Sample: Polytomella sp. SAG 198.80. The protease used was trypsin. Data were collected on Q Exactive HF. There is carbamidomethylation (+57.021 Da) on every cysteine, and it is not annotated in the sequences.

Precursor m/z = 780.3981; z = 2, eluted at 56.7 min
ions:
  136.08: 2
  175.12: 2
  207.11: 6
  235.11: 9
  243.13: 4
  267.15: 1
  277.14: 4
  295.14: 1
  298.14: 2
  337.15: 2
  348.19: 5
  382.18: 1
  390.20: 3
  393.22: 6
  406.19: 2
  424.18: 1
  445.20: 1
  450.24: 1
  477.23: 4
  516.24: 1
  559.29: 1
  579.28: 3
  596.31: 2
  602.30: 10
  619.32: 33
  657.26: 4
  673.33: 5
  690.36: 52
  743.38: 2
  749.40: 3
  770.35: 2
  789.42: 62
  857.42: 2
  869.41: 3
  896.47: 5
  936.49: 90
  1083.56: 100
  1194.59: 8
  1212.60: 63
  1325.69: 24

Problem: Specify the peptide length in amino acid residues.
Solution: Length: 13 residues.

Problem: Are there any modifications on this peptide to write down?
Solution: No, none to report.

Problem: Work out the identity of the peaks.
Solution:
175.12 → y1
393.22 → y3
619.32 → y5
690.36 → y6
789.42 → y7
936.49 → y8
1083.56 → y9
1212.60 → y10
1325.69 → y11
235.11 → b2
348.19 → b3
477.23 → b4
602.30 → y5-NH3
673.33 → y6-NH3
1194.59 → y10-H2O
207.11 → a2
243.13 → int(LE)
267.15 → int(FF-CO)
295.14 → int(FF)
298.14 → int(APE)
390.20 → int(LEF)
424.18 → int(EFF)
445.20 → int(PEAF)
136.08 → immonium Y

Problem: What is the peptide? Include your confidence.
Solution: AYLEFFVAPEAFR - 99%

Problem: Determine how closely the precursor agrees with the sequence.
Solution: We calculate m/z 780.3983, so the error is -0.2 ppm.